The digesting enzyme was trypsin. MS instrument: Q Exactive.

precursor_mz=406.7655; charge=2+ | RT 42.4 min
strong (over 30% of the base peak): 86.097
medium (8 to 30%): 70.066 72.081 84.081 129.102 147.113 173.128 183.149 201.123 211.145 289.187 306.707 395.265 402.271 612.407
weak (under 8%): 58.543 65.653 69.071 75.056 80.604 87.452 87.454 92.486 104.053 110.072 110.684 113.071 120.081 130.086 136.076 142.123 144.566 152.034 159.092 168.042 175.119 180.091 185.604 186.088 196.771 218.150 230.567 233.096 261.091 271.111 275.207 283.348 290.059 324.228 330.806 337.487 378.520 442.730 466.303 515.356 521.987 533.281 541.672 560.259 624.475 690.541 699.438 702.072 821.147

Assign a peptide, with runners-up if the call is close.
ISPILAAK, probability 99%

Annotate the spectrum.
70.066 [imm(P)] | 84.081 [imm(K-NH3)] | 86.097 [imm(L/I)] | 129.102 [y1-H2O] | 130.086 [y1-NH3] | 147.113 [y1] | 173.128 [a2] | 183.149 [int. PI-CO] | 201.123 [b2] | 211.145 [int. PI] | 218.150 [y2] | 289.187 [y3] | 306.707 [y6^2] | 324.228 [int. PIL] | 395.265 [int. PILA] | 402.271 [y4] | 466.303 [int. PILAA] | 515.356 [y5] | 612.407 [y6] | 699.438 [y7]

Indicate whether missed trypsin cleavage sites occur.
There are none.

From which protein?
Si:ch211-153b23.5 (A0A8C4EHH5), residues 137 to 144.

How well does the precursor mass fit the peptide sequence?
Theoretical m/z = 406.7656, thus error = -0.4 ppm.

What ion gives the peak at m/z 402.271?
The peak at m/z 402.271 is assigned to y4, which represents the last 4 residues (LAAK), charge 1+.